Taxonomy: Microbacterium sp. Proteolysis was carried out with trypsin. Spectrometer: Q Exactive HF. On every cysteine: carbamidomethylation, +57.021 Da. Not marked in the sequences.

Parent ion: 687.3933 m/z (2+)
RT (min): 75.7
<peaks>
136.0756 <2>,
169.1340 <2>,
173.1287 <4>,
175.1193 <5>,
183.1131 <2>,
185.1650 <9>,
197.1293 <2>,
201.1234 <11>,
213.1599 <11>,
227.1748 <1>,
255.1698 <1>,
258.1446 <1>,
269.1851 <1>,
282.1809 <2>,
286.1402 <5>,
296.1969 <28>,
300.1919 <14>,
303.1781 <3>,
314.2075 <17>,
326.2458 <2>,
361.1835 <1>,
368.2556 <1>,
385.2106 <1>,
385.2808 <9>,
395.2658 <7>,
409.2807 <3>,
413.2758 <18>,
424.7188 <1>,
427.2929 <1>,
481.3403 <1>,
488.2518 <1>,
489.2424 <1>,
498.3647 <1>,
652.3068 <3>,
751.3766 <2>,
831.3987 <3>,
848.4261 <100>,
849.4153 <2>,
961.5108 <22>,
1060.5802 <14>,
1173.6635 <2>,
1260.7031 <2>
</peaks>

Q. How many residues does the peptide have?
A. Residue count: 12.

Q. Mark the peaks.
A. 175.12 -> y1, 361.18 -> y3, 489.24 -> y4, 652.31 -> y5, 751.38 -> y6, 848.43 -> y7, 424.72 -> y7++, 961.51 -> y8, 1060.58 -> y9, 1173.66 -> y10, 1260.70 -> y11, 201.12 -> b2, 314.21 -> b3, 413.28 -> b4, 831.40 -> y7-NH3, 183.11 -> b2-H2O, 296.20 -> b3-H2O, 395.27 -> b4-H2O, 173.13 -> a2, 385.28 -> a4, 169.13 -> internal-PV-CO, 185.17 -> internal-IV-CO, 197.13 -> internal-PV, 213.16 -> internal-IV, 282.18 -> internal-SIV-H2O, 300.19 -> internal-SIV, 326.25 -> internal-IVI, 409.28 -> internal-VIPV, 488.25 -> internal-PVYQ, 136.08 -> Y immonium

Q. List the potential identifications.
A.
1) ISIVIPVYQGER | 0.99

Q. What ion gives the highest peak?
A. The peak at m/z 848.4261 belongs to y7, i.e. the last 7 residues (PVYQGER), charge 1+.

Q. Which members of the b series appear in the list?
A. b2, b3 and b4.